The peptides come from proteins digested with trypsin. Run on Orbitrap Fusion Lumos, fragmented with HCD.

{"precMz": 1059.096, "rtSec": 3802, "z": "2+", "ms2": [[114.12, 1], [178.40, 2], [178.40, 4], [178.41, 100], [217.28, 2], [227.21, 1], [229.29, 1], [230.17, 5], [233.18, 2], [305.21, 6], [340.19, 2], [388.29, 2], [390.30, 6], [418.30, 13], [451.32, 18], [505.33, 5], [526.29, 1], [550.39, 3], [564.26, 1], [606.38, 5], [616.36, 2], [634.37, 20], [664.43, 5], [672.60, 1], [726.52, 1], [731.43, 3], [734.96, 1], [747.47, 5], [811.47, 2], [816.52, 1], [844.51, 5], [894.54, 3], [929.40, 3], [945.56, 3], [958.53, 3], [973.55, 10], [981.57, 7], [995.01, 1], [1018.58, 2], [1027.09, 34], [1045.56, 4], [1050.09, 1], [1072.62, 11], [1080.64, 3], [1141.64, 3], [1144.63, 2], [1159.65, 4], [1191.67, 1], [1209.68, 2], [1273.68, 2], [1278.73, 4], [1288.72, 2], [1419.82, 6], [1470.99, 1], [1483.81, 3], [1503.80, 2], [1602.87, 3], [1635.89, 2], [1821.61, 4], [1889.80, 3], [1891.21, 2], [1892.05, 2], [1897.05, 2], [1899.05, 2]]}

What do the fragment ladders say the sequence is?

At charge 2+, a precursor m/z of 1059.096 gives a neutral mass of 2116.177 Da.

y ions read from the C-terminal end; the starting point is water plus a proton (19.018):
y1 451.32: +432.30 = K(+304.21)
y2 550.39: +99.07 = V
y3 664.43: +114.04 = N
y4 811.47: +147.04 = M(+15.99)
y5 958.53: +147.06 = F
y6 1045.56: +87.03 = S
y7 1144.63: +99.07 = V
y8 1273.68: +129.05 = E
y10 1483.81: +210.13 = perhaps L/I + P (order unknown)
Gap from the last y ion to MH+: 633.37 = an unread stretch

b ladder, read from the N-terminal end, beginning with a proton (1.007):
b1 418.30: +417.29 = L/I with the terminal +304.21
b2 505.33: +87.03 = S
b3 634.37: +129.04 = E
b4 731.43: +97.06 = P
b5 844.51: +113.08 = L/I
b6 973.55: +129.04 = E
b7 1072.62: +99.07 = V
b8 1159.65: +87.03 = S

(tmtpro)-LSEPLEVSFM(ox)NVK(tmtpro), calculated mass 2116.174 Da, is the peptide that was matched. These steps cannot tell L from I.

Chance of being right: 0.99
Interpreted peaks: 451.32 [y1]; 550.39 [y2]; 664.43 [y3]; 811.47 [y4]; 958.53 [y5]; 1045.56 [y6]; 1144.63 [y7]; 1273.68 [y8]; 1483.81 [y10]; 418.30 [b1]; 505.33 [b2]; 634.37 [b3]; 731.43 [b4]; 844.51 [b5]; 973.55 [b6]; 1072.62 [b7]; 1159.65 [b8]; 747.47 [y4-CH4SO]; 894.54 [y5-CH4SO]; 981.57 [y6-CH4SO]; 1080.64 [y7-CH4SO]; 1209.68 [y8-CH4SO]; 1419.82 [y10-CH4SO]; 1635.89 [y12-CH4SO]; 616.36 [b3-H2O]; 1141.64 [b8-H2O]; 1288.72 [b9-H2O]; 1503.80 [b11-CH4SO]; 1602.87 [b12-CH4SO]; 390.30 [a1]; 606.38 [a3]; 816.52 [a5]; 945.56 [a6]; 1027.09 [p-CH4SO^2]; 1050.09 [p-H2O^2]; 340.19 [EPL internal]; 526.29 [PLEVS internal]; 305.21 [tag ion]